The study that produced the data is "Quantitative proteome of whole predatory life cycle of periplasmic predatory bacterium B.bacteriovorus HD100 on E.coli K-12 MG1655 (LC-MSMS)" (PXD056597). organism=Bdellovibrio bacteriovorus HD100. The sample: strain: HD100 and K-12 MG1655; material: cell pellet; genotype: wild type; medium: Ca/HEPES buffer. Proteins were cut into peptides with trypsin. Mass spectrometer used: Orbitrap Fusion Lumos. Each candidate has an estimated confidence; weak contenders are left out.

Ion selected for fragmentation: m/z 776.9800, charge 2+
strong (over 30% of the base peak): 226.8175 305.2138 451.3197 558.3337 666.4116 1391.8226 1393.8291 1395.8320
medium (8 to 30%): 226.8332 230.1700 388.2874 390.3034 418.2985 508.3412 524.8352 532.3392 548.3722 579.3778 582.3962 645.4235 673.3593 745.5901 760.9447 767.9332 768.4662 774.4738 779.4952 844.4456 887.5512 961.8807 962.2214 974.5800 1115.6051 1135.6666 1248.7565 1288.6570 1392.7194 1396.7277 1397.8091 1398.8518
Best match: (+304.21)-LNLELSQK(+304.21) (prob. 0.90); alternatively (+304.21)-INLELSQK(+304.21) (prob. 0.05)
Theoretical neutral mass: 1551.9481 Da; Bonds covered: 7 of 7; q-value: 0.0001; Source protein: Uncharacterized protein (Bd2110, Q6MLA5); Position in protein: 358-365; Precursor neutral mass: 1551.945 Da; Order taken from the database: none
Peak assignments under the best match:
m/z 451.3197: y1
m/z 579.3778: y2
m/z 666.4116: y3
m/z 779.4952: y4
m/z 1135.6666: y7
m/z 418.2985: b1
m/z 532.3392: b2
m/z 645.4235: b3
m/z 774.4738: b4
m/z 887.5512: b5
m/z 974.5800: b6
m/z 390.3034: a1
m/z 768.4662: parent-NH3++
m/z 305.2138: whole tag